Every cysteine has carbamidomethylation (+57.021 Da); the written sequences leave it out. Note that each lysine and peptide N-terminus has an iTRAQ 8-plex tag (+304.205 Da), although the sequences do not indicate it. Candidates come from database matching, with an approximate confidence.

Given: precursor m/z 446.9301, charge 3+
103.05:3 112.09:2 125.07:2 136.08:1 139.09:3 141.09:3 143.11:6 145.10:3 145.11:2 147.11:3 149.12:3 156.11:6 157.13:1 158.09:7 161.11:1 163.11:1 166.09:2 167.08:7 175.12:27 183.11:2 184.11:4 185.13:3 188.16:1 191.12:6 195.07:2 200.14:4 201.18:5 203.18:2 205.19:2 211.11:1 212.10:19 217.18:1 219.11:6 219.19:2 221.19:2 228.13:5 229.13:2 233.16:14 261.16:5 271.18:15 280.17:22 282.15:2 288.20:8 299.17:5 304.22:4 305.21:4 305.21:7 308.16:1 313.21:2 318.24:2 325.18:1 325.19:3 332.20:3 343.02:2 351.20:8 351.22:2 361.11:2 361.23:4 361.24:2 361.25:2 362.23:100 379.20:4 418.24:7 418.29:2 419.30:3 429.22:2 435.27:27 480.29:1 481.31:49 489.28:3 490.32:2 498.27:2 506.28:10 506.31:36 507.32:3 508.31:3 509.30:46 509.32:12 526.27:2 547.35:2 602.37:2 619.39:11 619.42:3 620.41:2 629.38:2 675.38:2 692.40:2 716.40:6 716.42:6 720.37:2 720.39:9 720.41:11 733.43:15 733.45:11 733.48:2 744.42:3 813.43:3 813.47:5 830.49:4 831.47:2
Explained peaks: 158.09 [y1-NH3], 175.12 [y1], 185.13 [internal-LA], 191.12 [internal-AF-CO], 200.14 [internal-NL-CO], 212.10 [internal-PN], 219.11 [internal-AF], 228.13 [internal-NL], 233.16 [internal-FI-CO], 261.16 [internal-FI], 271.18 [y2-NH3], 288.20 [y2], 299.17 [internal-NLA], 305.21 [tag ion], 332.20 [internal-LAF], 362.23 [b1], 418.24 [y3-NH3], 435.27 [y3], 481.31 [a2], 489.28 [y8++], 506.31 [y4], 509.30 [b2], 602.37 [y5-NH3], 619.39 [y5], 692.40 [a4], 716.42 [y6-NH3], 720.41 [b4], 733.43 [y6], 813.47 [y7-NH3], 830.49 [y7]
Putative IDs:
1. GFPNLAFIR, 0.99
Modified residues: only the fixed ones | Monoisotopic mass: 1337.7763 Da | Precursor mass error: -5.8 ppm | Cleavages seen: 8 of 8 | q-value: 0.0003 | Observed mass: 1337.768 Da

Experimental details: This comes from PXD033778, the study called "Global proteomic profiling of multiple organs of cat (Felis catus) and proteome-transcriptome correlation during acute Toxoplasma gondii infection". Sample species: Felis catus. Sample details: time: 7 days post-infection. The digestion used trypsin. The mass spectrometer used for acquisition was TripleTOF 5600.